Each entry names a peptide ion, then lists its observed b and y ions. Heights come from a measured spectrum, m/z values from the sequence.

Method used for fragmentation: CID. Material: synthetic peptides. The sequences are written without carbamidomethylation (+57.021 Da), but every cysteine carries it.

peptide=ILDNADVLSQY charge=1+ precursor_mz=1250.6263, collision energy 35
397.172 = 297 = y(3)
456.245 = 146 = b(4)
510.256 = 706 = y(4)
527.282 = 495 = b(5)
609.324 = 1230 = y(5)
642.309 = 1329 = b(6)
724.351 = 7637 = y(6)
741.378 = 5381 = b(7)
795.388 = 202 = y(7)
854.462 = 5820 = b(8)
909.431 = 441 = y(8)
941.494 = 2288 = b(9)
1024.458 = 898 = y(9)
1069.552 = 10000 = b(10)
1137.542 = 167 = y(10)

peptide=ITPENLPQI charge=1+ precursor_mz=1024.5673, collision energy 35
357.213 = 2070 = y(3)
441.234 = 29 = b(4)
470.297 = 388 = y(4)
555.277 = 688 = b(5)
584.340 = 275 = y(5)
668.361 = 6240 = b(6)
713.383 = 35 = y(6)
765.414 = 195 = b(7)
810.436 = 10000 = y(7)
893.473 = 1421 = b(8)
911.483 = 461 = y(8)

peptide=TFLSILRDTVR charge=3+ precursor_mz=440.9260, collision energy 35
175.119 = 13 = y(1)
249.123 = 1344 = b(2)
274.187 = 8 = y(2)
323.685 = 41 = y(5)^2
362.207 = 196 = b(3)
375.235 = 49 = y(3)
380.227 = 101 = y(6)^2
416.258 = 89 = b(7)^2
436.769 = 22 = y(7)^2
449.239 = 14 = b(4)
473.771 = 6 = b(8)^2
480.285 = 1180 = y(8)^2
490.262 = 67 = y(4)
524.295 = 8 = b(9)^2
536.827 = 10000 = y(9)^2
562.324 = 11 = b(5)
573.830 = 1 = b(10)^2
610.362 = 462 = y(10)^2
675.408 = 8 = b(6)
946.536 = 1 = b(8)
1047.583 = 2 = b(9)

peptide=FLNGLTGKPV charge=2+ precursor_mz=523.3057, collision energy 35
215.139 = 8799 = y(2)
251.155 = 53 = y(5)^2
261.160 = 3044 = b(2)
307.697 = 48 = y(6)^2
336.208 = 47 = y(7)^2
343.234 = 648 = y(3)
375.203 = 1505 = b(3)
393.229 = 337 = y(8)^2
400.255 = 4810 = y(4)
416.240 = 210 = b(8)^2
432.224 = 1234 = b(4)
449.771 = 251 = y(9)^2
464.766 = 1691 = b(9)^2
501.303 = 7671 = y(5)
545.308 = 2009 = b(5)
614.387 = 1118 = y(6)
646.356 = 1659 = b(6)
671.409 = 3044 = y(7)
703.377 = 479 = b(7)
785.452 = 8125 = y(8)
831.472 = 10000 = b(8)
898.536 = 174 = y(9)
928.525 = 108 = b(9)

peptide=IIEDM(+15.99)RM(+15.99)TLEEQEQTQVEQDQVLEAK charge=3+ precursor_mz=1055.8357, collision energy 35
347.193 = 1671 = y(3)
356.218 = 128 = b(3)
401.719 = 151 = y(7)^2
460.277 = 3682 = y(4)
461.212 = 807 = b(7)^2
465.748 = 365 = y(8)^2
471.245 = 537 = b(4)
530.269 = 358 = y(9)^2
559.345 = 941 = y(5)
568.278 = 394 = b(9)^2
618.280 = 246 = b(5)
632.799 = 712 = b(10)^2
643.833 = 1375 = y(11)^2
687.404 = 1660 = y(6)
694.357 = 1199 = y(12)^2
697.321 = 781 = b(11)^2
758.386 = 1661 = y(13)^2
761.350 = 2312 = b(12)^2
774.381 = 654 = b(6)
802.430 = 3730 = y(7)
822.907 = 458 = y(14)^2
825.871 = 4988 = b(13)^2
886.937 = 714 = y(15)^2
889.900 = 5073 = b(14)^2
921.417 = 1564 = b(7)
930.489 = 5171 = y(8)
940.424 = 4084 = b(15)^2
951.458 = 2241 = y(16)^2
1004.454 = 6548 = b(16)^2
1015.979 = 2252 = y(17)^2
1022.465 = 4280 = b(8)
1059.532 = 554 = y(9)
1123.045 = 450 = y(19)^2
1135.549 = 3582 = b(9)
1158.600 = 10000 = y(10)
1182.538 = 2981 = b(19)^2
1240.052 = 1962 = b(20)^2
1264.591 = 4468 = b(10)
1286.659 = 4443 = y(11)
1304.081 = 2308 = b(21)^2
1353.615 = 5342 = b(22)^2
1387.706 = 4036 = y(12)
1393.634 = 1892 = b(11)
1405.645 = 605 = y(23)^2
1474.679 = 5337 = b(24)^2
1515.765 = 726 = y(13)
1521.692 = 3364 = b(12)
1644.807 = 609 = y(14)
1650.735 = 833 = b(13)
1778.794 = 803 = b(14)
1879.841 = 546 = b(15)